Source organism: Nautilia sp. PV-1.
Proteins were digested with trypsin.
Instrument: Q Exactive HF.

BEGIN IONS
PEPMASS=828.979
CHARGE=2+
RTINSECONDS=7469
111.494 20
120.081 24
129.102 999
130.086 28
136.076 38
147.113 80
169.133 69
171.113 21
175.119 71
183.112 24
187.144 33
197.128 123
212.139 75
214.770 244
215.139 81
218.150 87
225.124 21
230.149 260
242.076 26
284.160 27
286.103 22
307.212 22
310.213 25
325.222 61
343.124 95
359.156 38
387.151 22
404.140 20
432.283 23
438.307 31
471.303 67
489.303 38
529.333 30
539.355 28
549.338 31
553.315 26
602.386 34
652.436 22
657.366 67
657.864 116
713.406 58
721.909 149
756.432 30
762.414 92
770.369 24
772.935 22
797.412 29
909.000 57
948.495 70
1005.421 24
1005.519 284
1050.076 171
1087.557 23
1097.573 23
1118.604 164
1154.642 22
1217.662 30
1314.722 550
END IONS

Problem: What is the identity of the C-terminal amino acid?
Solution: Lysine (K).

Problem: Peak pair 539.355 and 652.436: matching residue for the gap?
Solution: A difference of 113.081 is observed; it matches leucine or isoleucine (L/I), residue mass 113.084.

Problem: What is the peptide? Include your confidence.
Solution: ITKPVIGWC(+57.02)IGTIAK [secure]

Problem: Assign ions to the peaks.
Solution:
129.102	y1-H2O
130.086	y1-NH3
147.113	y1
171.113	IG internal
187.144	a2
197.128	b2-H2O
212.139	TK-H2O internal
215.139	b2
218.150	y2
230.149	TK internal
310.213	PVI internal
325.222	b3-H2O
404.140	GWC(+57.02) internal
432.283	y4
438.307	KPVI internal
489.303	y5
539.355	b5
553.315	PVIGW internal
602.386	y6
652.436	b6
657.864	y12++
713.406	y13-NH3++
721.909	y13++
762.414	y7
948.495	y8
1005.519	y9
1118.604	y10
1217.662	y11
1314.722	y12

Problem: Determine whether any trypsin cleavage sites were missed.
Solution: There are none.